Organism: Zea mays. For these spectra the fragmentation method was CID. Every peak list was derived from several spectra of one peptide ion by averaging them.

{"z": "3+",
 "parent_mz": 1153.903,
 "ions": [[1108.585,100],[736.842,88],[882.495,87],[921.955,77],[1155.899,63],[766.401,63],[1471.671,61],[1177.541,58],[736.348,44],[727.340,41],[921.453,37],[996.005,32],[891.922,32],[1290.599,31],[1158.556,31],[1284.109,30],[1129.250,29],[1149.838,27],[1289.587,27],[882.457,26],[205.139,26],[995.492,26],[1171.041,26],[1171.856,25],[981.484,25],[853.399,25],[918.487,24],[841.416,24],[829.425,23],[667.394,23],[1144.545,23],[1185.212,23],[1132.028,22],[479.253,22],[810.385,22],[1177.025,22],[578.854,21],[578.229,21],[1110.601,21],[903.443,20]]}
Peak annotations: y4+ (479.253), y7+ +STV (766.401), y9+ +SQ (981.484), y10+ +Y (1144.545), y13+ +PTE (1471.671), y13++ (736.348), y23++ (1289.587), b6+ (667.394), b8+ +SQ (882.495), b10+ +PE (1108.585), y13-H2O++ (727.340), internal PTEYS (578.229)
Proposed sequence: VLVNQLSQPEPGTSDLYFPTEYSQSTVGQFK
Reliability: 90%
Modified residues: none | Chemical formula: C156H235N37O52 | Share of listed intensity explained: 37% | Residues the ladder does not order: V1-L6, S7-Q8, P9-E10, P11-F18, P19-E21, S23-Q24, S25-V27, G28-K31